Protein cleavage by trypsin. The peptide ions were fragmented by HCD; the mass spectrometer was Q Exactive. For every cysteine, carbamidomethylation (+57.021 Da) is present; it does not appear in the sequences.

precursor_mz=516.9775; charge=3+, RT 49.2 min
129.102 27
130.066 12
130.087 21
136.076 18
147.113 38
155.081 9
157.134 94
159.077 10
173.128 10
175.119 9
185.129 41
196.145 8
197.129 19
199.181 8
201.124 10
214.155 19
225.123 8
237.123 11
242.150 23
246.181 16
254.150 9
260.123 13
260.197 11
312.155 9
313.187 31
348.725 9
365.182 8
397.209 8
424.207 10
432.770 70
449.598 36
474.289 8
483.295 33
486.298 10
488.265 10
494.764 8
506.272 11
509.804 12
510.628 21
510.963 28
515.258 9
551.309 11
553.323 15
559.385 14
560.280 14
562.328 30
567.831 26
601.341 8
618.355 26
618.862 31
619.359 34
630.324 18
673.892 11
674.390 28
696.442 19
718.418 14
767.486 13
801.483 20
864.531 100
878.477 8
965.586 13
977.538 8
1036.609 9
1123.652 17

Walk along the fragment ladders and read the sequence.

At charge 3+, a precursor m/z of 516.9775 gives a neutral mass of 1547.911 Da.

y ions: C-terminus first, starting mass water plus a proton (19.018):
y1 147.113: +128.095 = K
y2 246.181: +99.068 = V
y ion 559.385: +313.204 = a gap of unknown composition
y ion 696.442: +137.057 = H
y ion 767.486: +71.044 = A
y ion 864.531: +97.045 = P
y ion 965.586: +101.055 = T
y ion 1036.609: +71.023 = A
y ion 1123.652: +87.043 = S
From the final y ion to the full peptide (MH+): 425.27 = a gap of unknown composition

b series read N-terminus first; origin at a proton (1.007):
b2 185.129: +184.122 = a gap consistent with A + L/I
b3 313.187: +128.058 = Q

Joining the ladders at b 313.187 and y 1123.652: 113.09 = L/I

That gives <184.122>QLSATPAH<313.204>VK; these steps do not settle the rest. L is written for L/I.

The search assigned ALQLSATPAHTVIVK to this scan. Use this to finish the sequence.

AL weighs 184.121, for the gap of 184.122.
TVI weighs 313.200, for the gap of 313.204.
The peptide's calculated mass is 1547.904 Da.

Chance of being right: 99%
Fragment matches: 129.10 (y1-H2O+); 130.09 (y1-NH3+); 147.11 (y1+); 157.13 (a2+); 159.08 (int(SA)); 173.13 (int(LS-CO)); 185.13 (b2+); 201.12 (int(LS)); 214.16 (int(LQ-CO)); 242.15 (int(LQ)); 246.18 (y2+); 260.12 (int(SAT)); 313.19 (b3+); 348.73 (y6++); 432.77 (y8++); 474.29 (y9-H2O++); 483.30 (y9++); 506.27 (int(PAHTV)); 509.80 (y10-H2O++); 553.32 (y11-H2O++); 559.39 (y5+); 562.33 (y11++); 619.36 (int(PAHTVI)); 673.89 (y13-H2O++); 674.39 (y13-NH3++); 696.44 (y6+); 767.49 (y7+); 864.53 (y8+); 965.59 (y9+); 1036.61 (y10+); 1123.65 (y11+)